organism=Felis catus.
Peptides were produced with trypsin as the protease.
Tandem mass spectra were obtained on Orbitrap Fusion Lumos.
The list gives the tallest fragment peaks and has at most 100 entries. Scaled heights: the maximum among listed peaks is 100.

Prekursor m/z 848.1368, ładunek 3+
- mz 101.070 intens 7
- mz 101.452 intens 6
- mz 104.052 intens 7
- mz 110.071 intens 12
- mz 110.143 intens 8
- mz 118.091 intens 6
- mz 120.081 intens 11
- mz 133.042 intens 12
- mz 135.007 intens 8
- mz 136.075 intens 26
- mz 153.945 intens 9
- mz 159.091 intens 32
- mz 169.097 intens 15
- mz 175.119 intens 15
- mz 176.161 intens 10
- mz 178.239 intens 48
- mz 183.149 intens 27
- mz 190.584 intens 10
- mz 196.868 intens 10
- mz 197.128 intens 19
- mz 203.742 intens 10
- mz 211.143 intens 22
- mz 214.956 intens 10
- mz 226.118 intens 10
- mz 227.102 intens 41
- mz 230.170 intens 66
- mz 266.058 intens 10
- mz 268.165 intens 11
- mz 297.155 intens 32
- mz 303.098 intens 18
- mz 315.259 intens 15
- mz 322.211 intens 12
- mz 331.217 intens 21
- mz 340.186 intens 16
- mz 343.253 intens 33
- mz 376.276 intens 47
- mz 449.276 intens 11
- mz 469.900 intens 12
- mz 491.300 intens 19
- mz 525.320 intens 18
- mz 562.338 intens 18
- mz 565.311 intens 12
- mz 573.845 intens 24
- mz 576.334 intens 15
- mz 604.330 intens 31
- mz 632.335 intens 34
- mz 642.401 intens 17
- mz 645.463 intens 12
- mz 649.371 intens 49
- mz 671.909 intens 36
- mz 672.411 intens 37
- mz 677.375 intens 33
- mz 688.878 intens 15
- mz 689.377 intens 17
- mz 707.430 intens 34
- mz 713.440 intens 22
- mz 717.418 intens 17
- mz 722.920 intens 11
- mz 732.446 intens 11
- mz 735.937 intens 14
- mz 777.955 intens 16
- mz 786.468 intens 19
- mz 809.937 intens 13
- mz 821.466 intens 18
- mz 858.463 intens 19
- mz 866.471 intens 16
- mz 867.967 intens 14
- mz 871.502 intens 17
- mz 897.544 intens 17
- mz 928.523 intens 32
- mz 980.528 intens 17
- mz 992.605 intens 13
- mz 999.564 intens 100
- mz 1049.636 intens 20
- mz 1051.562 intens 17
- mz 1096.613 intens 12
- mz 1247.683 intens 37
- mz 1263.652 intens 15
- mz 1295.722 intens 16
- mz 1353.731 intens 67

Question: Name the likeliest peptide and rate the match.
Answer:
1. [+229.1629]-LEVAAASGAPAQPVAMSLSADK[+229.1629] [very high]

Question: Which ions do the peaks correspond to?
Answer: 376.276 = y1, 491.300 = y2, 562.338 = y3, 649.371 = y4, 980.528 = y7, 1051.562 = y8, 1247.683 = y10, 343.253 = b1, 642.401 = b4, 713.440 = b5, 871.502 = b7, 928.523 = b8, 999.564 = b9, 1096.613 = b10, 1295.722 = b12, 632.335 = y4-NH3, 315.259 = a1, 226.118 = internal GAP, 268.165 = internal PVA, 297.155 = internal PAQ, 101.070 = imm Q, 104.052 = imm M, 230.170 = intact tag

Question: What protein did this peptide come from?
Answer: COMM domain-containing protein (COMMD4, A0ABI7ZYY1), residues 182 to 203.

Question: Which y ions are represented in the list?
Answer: y1, y2, y3, y4, y7, y8 and y10.

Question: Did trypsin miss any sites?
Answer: No site was missed.

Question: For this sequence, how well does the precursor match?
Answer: The calculated value is m/z 848.1365, and the resulting error is +0.3 ppm.